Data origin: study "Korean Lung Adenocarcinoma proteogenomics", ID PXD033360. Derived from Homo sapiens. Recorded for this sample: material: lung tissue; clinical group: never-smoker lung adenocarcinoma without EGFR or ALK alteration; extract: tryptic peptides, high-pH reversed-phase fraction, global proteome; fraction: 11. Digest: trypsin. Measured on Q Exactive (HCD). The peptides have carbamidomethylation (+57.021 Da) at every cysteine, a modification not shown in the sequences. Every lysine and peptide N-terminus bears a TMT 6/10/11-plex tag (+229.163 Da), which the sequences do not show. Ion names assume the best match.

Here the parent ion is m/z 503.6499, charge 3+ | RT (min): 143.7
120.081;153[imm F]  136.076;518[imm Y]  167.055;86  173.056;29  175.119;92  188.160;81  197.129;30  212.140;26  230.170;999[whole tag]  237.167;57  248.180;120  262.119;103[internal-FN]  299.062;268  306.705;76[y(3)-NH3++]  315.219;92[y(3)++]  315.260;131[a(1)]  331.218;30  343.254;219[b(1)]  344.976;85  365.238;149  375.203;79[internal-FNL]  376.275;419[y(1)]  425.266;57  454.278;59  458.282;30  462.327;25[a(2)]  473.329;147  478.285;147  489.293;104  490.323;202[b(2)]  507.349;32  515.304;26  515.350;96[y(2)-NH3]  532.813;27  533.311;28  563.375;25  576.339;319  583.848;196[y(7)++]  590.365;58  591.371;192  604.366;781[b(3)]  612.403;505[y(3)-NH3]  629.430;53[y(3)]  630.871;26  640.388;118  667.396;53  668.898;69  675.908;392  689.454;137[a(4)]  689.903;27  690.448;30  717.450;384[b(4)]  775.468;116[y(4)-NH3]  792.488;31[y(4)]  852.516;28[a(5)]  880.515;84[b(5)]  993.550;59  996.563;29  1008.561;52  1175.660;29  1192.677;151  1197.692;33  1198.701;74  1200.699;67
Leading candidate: IFNLYPRK
ID confidence: 99%
PTMs: only the fixed ones
Molecular formula: C67[13C]8H119N15[15N]2O15
Calculated mass: 1507.9281 Da
Share of listed intensity explained: 61%
Cleavages seen: 6 of 7
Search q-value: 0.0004
Observed mass: 1507.928 Da